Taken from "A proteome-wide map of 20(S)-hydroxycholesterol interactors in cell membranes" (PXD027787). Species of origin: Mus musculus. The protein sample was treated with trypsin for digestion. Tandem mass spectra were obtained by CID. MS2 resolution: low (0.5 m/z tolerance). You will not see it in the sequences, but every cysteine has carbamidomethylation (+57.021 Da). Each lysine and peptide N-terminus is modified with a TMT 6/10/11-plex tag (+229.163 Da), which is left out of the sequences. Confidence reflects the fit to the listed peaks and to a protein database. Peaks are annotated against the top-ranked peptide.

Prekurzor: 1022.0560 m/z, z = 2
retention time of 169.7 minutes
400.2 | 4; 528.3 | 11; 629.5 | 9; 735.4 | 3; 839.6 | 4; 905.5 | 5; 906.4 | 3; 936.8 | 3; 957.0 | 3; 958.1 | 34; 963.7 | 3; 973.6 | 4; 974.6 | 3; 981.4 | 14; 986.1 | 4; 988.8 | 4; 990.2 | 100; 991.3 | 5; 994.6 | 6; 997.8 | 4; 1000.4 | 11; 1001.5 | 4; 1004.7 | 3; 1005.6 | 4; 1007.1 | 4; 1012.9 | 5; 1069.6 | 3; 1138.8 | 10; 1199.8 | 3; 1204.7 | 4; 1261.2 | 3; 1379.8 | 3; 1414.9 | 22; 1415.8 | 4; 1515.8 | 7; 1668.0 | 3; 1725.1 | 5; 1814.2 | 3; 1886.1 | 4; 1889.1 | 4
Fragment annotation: {"y7": 735.4, "y9 +GL": 905.5, "y11 +WI": 1204.7, "y13 +PL": 1414.9, "y14 +T": 1515.8, "b2 +GL": 400.2, "b3 +Q": 528.3, "b4 +T": 629.5, "b6 +PL": 839.6, "b8 +WI": 1138.8, "b11 +GLA": 1379.8, "b14 +SEE": 1725.1, "y9 13C": 906.4, "y13 13C": 1415.8}
Potential peptides:
  GLQTPLWIGLASEEGSR [99%]
Modified residues: only the fixed ones
Elemental formula: C88[13C]4H148N23[15N]O28
Calculated monoisotopic mass: 2042.0999 Da
Matched intensity: 28%
Backbone bonds with an ion: 8 of 16
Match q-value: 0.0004
Protein: C-type mannose receptor 2 (Mrc2, Q64449)
Residues: 1177-1193
Measured neutral mass: 2042.097 Da